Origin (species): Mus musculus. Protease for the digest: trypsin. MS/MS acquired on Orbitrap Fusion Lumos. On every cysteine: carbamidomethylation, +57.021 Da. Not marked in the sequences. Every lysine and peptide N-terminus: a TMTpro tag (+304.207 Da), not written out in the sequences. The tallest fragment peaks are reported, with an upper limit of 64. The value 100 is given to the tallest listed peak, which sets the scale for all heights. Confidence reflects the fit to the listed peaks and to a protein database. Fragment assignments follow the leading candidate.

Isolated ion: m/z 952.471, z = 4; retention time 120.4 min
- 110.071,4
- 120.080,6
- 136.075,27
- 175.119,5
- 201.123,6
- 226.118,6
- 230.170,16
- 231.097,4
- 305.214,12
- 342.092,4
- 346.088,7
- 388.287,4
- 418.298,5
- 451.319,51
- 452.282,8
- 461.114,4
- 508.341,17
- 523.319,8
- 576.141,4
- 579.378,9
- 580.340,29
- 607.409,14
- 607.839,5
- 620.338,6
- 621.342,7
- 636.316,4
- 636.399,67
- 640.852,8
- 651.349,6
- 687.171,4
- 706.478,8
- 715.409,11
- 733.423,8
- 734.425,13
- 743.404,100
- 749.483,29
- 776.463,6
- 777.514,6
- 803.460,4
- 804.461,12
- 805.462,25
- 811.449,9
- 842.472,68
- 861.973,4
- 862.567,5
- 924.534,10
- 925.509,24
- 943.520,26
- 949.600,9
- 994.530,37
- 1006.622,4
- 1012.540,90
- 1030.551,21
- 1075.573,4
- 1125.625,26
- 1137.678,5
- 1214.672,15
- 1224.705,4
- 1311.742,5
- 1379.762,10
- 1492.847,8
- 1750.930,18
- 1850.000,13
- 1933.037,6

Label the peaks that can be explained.
immonium F 120.08, immonium Y 136.08, internal-VT 201.12, internal-TE 231.10, cleaved tag 305.21, internal-DDD 346.09, y_1+ 451.32, b_1+ 452.28, internal-DDDD 461.11, b_2+ 523.32, y_2+ 579.38, b_3+ 580.34, y_3+ 636.40, a_4+ 715.41, b_4+ 743.40, y_4+ 749.48, b_5+ 842.47, y_5+ 862.57, b_6-H2O+ 925.51, b_6+ 943.52, y_6+ 949.60, b_7-H2O+ 1012.54, b_7+ 1030.55, b_8-H2O+ 1125.63, y_8+ 1137.68, b_9+ 1214.67, y_9+ 1224.71, y_10+ 1311.74

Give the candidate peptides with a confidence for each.
FAGYVTSIAATELEDDDDDYSSSTSLLGQK [very high]

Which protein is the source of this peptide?
Splicing factor 3B subunit 1 (Sf3b1, Q99NB9), residues 51 to 80.

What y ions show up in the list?
y1, y2, y3, y4, y5, y6, y8, y9 and y10.

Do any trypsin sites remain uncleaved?
No missed cleavages.